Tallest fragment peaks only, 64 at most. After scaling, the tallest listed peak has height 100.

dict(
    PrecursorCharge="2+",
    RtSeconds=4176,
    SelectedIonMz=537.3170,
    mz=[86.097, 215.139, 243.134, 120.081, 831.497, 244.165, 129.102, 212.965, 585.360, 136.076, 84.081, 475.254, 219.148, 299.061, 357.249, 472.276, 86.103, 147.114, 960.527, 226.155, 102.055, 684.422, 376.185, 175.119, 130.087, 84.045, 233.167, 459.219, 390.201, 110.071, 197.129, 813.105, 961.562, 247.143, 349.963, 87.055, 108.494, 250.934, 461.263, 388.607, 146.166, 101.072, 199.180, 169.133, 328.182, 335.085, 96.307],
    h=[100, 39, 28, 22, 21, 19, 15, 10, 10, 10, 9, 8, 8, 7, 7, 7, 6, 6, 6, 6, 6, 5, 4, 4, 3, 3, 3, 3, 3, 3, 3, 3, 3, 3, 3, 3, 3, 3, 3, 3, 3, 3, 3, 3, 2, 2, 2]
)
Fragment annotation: y1 at 147.114; y2 at 244.165; y3 at 357.249; y4 at 472.276; y5 at 585.360; y6 at 684.422; y7 at 831.497; b2 at 243.134; b3 at 390.201; y1-H2O at 129.102; y1-NH3 at 130.087; y2-H2O at 226.155; a2 at 215.139; int FV-CO at 219.148; int FV at 247.143; int EFV at 376.185; int FVLD at 475.254; imm E-H2O at 84.045; imm K-NH3 at 84.081; imm L/I at 86.097; imm E at 102.055; imm F at 120.081
ID: IEFVLDLPK
Assignment confidence: 99%
Next best: nothing close
PTMs: none
Molecular formula: C52H84N10O14
Precursor mass error: +2.4 ppm
Explained intensity: 78%
Cleavages seen: 7 of 8
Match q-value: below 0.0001
Source protein: medium-chain acyl-CoA ligase (ACSM2A, A7MBE6)
Position in protein: 518-526
Species: Bos taurus
Observed mass: 1072.619 Da
Stretches of unproven order: I1-E2

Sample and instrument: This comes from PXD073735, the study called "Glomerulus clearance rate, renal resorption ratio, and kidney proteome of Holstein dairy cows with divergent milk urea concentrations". The sample was obtained from Bos taurus. Conditions of this sample: strain: German Holstein; material: kidney cortex and medulla; medium: total mixed ration, 15% crude protein. Peptides were produced with trypsin as the protease. The instrument in this experiment was Q Exactive HF.